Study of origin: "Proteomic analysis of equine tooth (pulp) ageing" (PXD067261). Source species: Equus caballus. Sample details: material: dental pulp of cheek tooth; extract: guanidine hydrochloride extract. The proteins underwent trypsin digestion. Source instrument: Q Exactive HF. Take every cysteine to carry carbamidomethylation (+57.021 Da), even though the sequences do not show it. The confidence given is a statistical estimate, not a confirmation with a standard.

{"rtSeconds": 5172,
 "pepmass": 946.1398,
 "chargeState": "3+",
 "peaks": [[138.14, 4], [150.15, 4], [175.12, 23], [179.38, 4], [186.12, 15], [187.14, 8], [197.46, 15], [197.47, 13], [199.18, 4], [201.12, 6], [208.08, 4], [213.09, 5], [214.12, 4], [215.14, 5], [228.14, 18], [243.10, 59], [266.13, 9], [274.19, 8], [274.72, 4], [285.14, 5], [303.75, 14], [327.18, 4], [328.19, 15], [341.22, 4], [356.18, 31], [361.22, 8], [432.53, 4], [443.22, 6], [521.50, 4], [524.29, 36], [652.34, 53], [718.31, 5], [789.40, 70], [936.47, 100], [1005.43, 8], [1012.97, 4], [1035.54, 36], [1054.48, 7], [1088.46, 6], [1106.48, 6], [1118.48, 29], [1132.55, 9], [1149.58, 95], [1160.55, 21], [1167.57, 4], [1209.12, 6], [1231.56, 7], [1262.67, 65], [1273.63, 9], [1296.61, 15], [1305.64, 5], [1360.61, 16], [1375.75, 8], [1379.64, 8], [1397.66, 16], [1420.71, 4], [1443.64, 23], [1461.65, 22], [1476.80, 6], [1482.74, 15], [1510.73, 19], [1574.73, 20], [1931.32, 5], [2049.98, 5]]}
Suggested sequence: (ac)-AELSQM(ox)ERDIETIINVFHQYSVR, 70%; else (ac)-AELSQM(ox)ERDLETIINVFHQYSVR, 30%
Peak annotations (first sequence):
175.12 y(1)
274.19 y(2)
361.22 y(3)
524.29 y(4)
652.34 y(5)
789.40 y(6)
936.47 y(7)
1035.54 y(8)
1149.58 y(9)
1262.67 y(10)
1375.75 y(11)
1476.80 y(12)
243.10 b(2)
356.18 b(3)
443.22 b(4)
718.31 b(6)
1118.48 b(9)
1231.56 b(10)
1360.61 b(11)
1461.65 b(12)
1574.73 b(13)
1132.55 y(9)-NH3
1054.48 b(9)-CH4SO
1167.57 b(10)-CH4SO
1296.61 b(11)-CH4SO
1397.66 b(12)-CH4SO
1443.64 b(12)-H2O
328.19 a(3)
186.12 internal-NV-CO
187.14 internal-TI-CO
201.12 internal-LS
214.12 internal-NV
215.14 internal-TI
228.14 internal-IN
266.13 internal-HQ
285.14 internal-FH
341.22 internal-IIN